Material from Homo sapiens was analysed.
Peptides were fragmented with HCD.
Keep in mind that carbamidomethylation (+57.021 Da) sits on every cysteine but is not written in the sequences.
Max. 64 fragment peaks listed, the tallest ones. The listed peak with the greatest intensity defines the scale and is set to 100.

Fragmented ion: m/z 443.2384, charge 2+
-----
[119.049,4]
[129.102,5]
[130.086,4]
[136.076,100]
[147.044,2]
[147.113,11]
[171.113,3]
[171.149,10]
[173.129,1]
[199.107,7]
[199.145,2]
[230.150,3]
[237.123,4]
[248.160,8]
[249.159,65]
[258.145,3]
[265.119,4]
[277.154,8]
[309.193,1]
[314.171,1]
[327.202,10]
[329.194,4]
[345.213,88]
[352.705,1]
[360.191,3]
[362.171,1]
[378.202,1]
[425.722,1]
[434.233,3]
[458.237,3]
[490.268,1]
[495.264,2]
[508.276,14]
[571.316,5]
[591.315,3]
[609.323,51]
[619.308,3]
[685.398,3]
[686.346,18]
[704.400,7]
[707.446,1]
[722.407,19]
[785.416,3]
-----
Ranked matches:
#1 YLTYPTK | 99%
Modified residues: none
Molecular formula: C43H64N8O12
Calculated monoisotopic mass: 884.4644 Da
Precursor mass error: -2.4 ppm
Matched intensity: 86%
Backbone bonds with an ion: 6 of 6
Observed mass: 884.462 Da
Fragment matches: immonium Y (136.08), y3 (345.21), a2 (249.16), y5 (609.32), y6 (722.41), y4 (508.28), y1 (147.11), y3-H2O (327.20), b2 (277.15), y2 (248.16), int(PT) (199.11), y6-H2O (704.40), y1-H2O (129.10), y1-NH3 (130.09), int(TY-CO) (237.12), int(TY) (265.12), parent-H2O++ (434.23), b3-H2O (360.19), y5-H2O (591.32), int(PT-CO) (171.11), y2-H2O (230.15), b3 (378.20), int(TYP) (362.17), y6-H2O++ (352.71), y4-H2O (490.27)